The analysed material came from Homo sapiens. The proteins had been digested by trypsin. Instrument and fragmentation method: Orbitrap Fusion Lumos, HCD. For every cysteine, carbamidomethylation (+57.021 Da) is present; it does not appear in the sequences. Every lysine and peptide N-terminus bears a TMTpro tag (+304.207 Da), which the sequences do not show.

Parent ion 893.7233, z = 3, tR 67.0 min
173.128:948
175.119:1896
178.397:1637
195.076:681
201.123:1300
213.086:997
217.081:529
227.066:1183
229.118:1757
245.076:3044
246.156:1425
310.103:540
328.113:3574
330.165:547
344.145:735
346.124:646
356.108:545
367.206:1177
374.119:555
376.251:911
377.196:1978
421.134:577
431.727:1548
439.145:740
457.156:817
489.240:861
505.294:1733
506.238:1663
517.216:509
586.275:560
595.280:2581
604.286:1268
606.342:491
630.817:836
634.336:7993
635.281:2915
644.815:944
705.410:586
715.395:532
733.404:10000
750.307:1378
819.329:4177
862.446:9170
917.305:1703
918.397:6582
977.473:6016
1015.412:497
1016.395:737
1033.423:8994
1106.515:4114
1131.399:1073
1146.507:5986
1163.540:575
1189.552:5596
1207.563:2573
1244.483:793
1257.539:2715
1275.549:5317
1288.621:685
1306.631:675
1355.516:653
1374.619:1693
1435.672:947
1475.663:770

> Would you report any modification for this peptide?
Yes (phosphorylation on S14).

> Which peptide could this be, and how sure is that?
AEEVEDETVELDVS(ph)DEEMAR
Chance of being right: 0.99

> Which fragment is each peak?
internal TV-CO = 173.128, y1 = 175.119, internal TV = 201.123, internal ED-CO = 217.081, internal ED-H2O = 227.066, internal EV = 229.118, internal ED = 245.076, y2 = 246.156, internal DET-H2O = 328.113, internal ETV = 330.165, internal VED = 344.145, internal DET = 346.124, internal EDE-H2O = 356.108, internal EDE = 374.119, b1 = 376.251, y3 = 377.196, b2 = 505.294, y4 = 506.238, y9-H3PO4^2+ = 517.216, a3 = 606.342, b3 = 634.336, y5 = 635.281, a4 = 705.410, b4-H2O = 715.395, b4 = 733.404, y6 = 750.307, y7-H3PO4 = 819.329, b5 = 862.446, y7 = 917.305, y8-H3PO4 = 918.397, b6 = 977.473, y9-H3PO4 = 1033.423, b7 = 1106.515, y9 = 1131.399, y10-H3PO4 = 1146.507, b8-H2O = 1189.552, b8 = 1207.563, y10 = 1244.483, y11-H3PO4 = 1275.549, b9-H2O = 1288.621, b9 = 1306.631, y11-H2O = 1355.516, y12-H3PO4 = 1374.619, b10 = 1435.672, y13-H3PO4 = 1475.663